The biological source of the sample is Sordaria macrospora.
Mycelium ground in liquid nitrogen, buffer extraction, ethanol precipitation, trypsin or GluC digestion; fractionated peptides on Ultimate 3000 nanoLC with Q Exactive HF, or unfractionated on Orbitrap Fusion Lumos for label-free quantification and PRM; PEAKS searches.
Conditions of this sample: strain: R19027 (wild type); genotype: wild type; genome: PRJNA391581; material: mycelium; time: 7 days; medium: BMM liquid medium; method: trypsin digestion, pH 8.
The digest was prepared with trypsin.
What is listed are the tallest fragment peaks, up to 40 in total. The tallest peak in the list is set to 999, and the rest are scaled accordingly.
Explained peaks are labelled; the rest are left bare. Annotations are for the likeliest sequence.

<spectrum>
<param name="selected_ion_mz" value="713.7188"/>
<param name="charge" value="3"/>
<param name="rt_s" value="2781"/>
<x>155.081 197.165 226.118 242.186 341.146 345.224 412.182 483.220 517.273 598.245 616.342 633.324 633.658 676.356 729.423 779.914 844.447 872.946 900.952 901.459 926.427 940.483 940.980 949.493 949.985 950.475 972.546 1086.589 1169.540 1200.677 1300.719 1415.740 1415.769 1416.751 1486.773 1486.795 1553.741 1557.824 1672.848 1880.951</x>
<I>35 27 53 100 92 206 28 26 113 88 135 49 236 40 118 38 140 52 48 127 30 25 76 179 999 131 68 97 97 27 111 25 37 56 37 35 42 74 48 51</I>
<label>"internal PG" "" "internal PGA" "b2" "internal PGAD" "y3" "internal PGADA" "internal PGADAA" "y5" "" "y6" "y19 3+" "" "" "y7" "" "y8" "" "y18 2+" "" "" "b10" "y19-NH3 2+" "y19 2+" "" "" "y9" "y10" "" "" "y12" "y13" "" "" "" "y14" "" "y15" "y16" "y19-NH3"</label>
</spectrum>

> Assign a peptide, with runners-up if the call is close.
LKPGADAADTLNKDIVGDIGR
Confidence in the match: very high, 99%
Not ruled out: none close